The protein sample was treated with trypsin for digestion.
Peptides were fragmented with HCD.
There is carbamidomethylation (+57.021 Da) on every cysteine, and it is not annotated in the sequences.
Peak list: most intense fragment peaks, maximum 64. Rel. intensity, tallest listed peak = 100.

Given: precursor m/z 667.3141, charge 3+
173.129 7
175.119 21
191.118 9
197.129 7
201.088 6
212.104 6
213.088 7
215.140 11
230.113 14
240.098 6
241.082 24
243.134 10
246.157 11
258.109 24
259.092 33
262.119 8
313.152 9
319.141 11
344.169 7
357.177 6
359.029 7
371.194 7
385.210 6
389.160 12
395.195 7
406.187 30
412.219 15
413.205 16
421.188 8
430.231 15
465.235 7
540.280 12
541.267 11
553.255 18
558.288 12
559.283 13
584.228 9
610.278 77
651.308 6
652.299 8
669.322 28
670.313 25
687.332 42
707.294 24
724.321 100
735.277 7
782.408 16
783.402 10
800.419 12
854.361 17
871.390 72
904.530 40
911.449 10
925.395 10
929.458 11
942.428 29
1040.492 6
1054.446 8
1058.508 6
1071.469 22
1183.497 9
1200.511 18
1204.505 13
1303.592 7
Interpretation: QTTVQEIEEAFNGFCAR
Certainty: high
PTMs: only the fixed ones
Intensity explained: 83%
Cleavages seen: 14 of 16
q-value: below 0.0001
Precursor neutral mass: 1998.920 Da
Annotation: y6 724.32, y5 610.28, y7 871.39, b6 687.33, EE internal 259.09, y3 406.19, y8 942.43, b6-H2O 669.32, b6-NH3 670.31, y6-NH3 707.29, QE internal 258.11, EE-H2O internal 241.08, y9 1071.47, y1 175.12, y10 1200.51, y4 553.26, y7-NH3 854.36, b4-NH3 413.21, b7-H2O 782.41, b4 430.23, b4-H2O 412.22, b2 230.11, y3-NH3 389.16, b5 558.29, b7 800.42, b5-H2O 540.28, b5-NH3 541.27, EI-CO internal 215.14, b8 929.46, FNG internal 319.14, y2 246.16, b8-H2O 911.45, y8-NH3 925.40, EI internal 243.13, b3-H2O 313.15, y10-NH3 1183.50, FN internal 262.12, y9-NH3 1054.45, QEI internal 371.19, b2-NH3 213.09, b9 1058.51, b9-H2O 1040.49, VQE internal 357.18, EA internal 201.09, QE-H2O internal 240.10, b2-H2O 212.10